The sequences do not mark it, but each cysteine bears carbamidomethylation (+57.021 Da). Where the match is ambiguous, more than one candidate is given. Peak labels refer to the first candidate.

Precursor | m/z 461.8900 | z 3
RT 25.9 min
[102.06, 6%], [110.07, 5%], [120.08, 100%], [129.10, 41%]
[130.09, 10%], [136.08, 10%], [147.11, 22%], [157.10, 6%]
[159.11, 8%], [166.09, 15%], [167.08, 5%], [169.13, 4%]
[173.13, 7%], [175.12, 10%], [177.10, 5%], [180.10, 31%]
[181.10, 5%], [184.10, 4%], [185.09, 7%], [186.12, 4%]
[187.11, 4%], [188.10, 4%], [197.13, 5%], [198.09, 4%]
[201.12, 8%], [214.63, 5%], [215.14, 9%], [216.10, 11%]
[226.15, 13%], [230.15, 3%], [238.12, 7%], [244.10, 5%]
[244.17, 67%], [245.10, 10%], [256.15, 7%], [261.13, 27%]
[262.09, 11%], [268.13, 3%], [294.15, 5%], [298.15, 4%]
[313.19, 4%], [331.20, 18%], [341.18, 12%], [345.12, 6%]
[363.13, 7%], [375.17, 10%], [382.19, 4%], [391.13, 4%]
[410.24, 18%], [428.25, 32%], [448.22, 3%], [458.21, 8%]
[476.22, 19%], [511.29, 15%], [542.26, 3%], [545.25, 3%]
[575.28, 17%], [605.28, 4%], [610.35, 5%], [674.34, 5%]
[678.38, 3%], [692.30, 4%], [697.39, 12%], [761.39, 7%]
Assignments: 120.08 F immonium | 129.10 y1-18 | 130.09 y1-17 | 147.11 y1 | 157.10 y3-18^2 | 159.11 SV-28 internal | 167.08 PS-18 internal | 185.09 PS internal | 187.11 SV internal | 188.10 NT-28 internal | 197.13 b2-64 | 198.09 NT-18 internal | 214.63 y4^2 | 216.10 NT internal | 226.15 y2-18 | 244.17 y2 | 245.10 M[Oxidation]P internal | 261.13 b2 | 262.09 M[Oxidation]N internal | 313.19 y3-18 | 331.20 y3 | 345.12 M[Oxidation]NT-18 internal | 363.13 M[Oxidation]NT internal | 375.17 b3 | 410.24 y4-18 | 428.25 y4 | 448.22 a4 | 458.21 b4-18 | 476.22 b4 | 511.29 y5-64 | 575.28 y5 | 605.28 b5-18 | 610.35 y6-64 | 692.30 b6-18 | 697.39 y7-64 | 761.39 y7
Candidate: IM[Oxidation]NTFSVM[Oxidation]PSPK
Certainty: 99%
Calculated mass: 1382.6574 Da
Precursor mass error: -6.7 ppm
Cleavages seen: 9 of 11
Order not shown by the fragments: I1-M2, S6-V7

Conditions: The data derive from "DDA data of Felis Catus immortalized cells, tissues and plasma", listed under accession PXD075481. Taxon: Felis catus. Proteins were subjected to digestion with trypsin. The mass spectrometer used was Q Exactive HF, with HCD as the fragmentation method.